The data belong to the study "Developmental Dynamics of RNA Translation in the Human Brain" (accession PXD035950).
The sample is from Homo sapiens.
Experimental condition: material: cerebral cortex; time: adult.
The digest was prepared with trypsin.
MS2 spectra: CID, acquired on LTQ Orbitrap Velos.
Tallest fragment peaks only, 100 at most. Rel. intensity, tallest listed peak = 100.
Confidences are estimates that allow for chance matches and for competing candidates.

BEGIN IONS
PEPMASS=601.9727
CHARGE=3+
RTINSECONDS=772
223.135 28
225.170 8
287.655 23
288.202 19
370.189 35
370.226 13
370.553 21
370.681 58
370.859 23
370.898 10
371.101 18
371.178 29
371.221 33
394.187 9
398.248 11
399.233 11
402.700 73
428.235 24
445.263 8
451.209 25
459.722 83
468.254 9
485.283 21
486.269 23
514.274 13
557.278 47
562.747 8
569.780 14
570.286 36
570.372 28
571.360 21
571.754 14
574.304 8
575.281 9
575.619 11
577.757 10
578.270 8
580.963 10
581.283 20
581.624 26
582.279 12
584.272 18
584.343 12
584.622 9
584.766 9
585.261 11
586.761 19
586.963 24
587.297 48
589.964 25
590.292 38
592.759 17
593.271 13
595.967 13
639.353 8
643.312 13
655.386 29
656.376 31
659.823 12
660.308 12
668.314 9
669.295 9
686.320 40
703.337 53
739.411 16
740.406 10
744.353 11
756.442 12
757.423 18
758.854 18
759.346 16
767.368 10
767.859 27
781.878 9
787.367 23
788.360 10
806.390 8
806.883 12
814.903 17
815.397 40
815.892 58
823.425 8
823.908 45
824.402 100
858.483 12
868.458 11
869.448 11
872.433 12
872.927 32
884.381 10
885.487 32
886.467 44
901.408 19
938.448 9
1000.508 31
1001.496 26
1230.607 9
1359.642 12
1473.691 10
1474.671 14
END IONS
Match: RLQ[Deamidated]SIGTENTEENRR (95%)
Chemical formula: C71H122N26O29 | Theoretical neutral mass: 1802.8871 Da | Precursor error: +5.1 ppm | Bonds covered: 13 of 14 | From protein: Fructose-bisphosphate aldolase A (ALDOA, P04075) | Taxon: Homo sapiens | Neutral mass: 1802.896 Da | Stretches of unproven order: I5-G6
Peak labels: y3 445.263 | y3 2+ 223.135 | y4 574.304 | y4 2+ 287.655 | y5 703.337 | y6 2+ 402.700 | y7 2+ 459.722 | y11 2+ 659.823 | y13 2+ 767.859 | y14 2+ 824.402 | b3 399.233 | b4 486.269 | b6 656.376 | b7 757.423 | b8 886.467 | b9 1000.508 | b11 1230.607 | b12 1359.642 | b13 1473.691 | b14 2+ 815.397 | y3-NH3 428.235 | y4-NH3 557.278 | y5-NH3 686.320 | y6-NH3 787.367 | y6-NH3 2+ 394.187 | y7-NH3 901.408 | y7-NH3 2+ 451.209 | y13-H2O 2+ 758.854 | y13-NH3 2+ 759.346 | y14-NH3 2+ 815.892 | b4-H2O 468.254 | b6-NH3 639.353 | b7-H2O 739.411 | b7-NH3 740.406 | b8-H2O 868.458 | b8-NH3 869.448 | b14-H2O 2+ 806.390 | b14-NH3 2+ 806.883 | precursor-H2O 3+ 595.967